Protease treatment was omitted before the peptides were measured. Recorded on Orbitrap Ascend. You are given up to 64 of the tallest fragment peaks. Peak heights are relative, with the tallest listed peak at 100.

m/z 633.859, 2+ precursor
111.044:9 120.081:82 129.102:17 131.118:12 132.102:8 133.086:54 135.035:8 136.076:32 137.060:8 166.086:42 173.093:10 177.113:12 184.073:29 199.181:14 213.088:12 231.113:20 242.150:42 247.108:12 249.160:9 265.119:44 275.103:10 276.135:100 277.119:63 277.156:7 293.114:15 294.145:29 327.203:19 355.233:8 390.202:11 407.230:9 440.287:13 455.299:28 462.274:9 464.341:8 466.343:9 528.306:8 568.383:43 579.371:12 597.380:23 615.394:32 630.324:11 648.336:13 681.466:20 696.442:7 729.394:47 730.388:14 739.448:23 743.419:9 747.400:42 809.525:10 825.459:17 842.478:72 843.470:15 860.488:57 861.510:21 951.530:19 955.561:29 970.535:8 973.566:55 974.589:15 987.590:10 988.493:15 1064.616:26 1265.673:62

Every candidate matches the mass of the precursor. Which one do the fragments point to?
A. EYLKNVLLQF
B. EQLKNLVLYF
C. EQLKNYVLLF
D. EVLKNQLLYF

A

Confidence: confident, 99%
Explained peaks:
166.086 → y1 +F
294.145 → y2 +Q
407.230 → y3 +L
861.510 → y7
974.589 → y8 +L
293.114 → b2 +EY
648.336 → b5 +LKN
747.400 → b6 +V
860.488 → b7 +L
973.566 → b8 +L
276.135 → y2-H2O
277.119 → y2-NH3
390.202 → y3-NH3
275.103 → b2-H2O
630.324 → b5-H2O
729.394 → b6-H2O
730.388 → b6-NH3
842.478 → b7-H2O
843.470 → b7-NH3
955.561 → b8-H2O
265.119 → a2
242.150 → int LQ
249.160 → int YL-CO
277.156 → int YL
327.203 → int NVL
355.233 → int LLQ
440.287 → int NVLL
455.299 → int LKNV
120.081 → imm(F)
136.076 → imm(Y)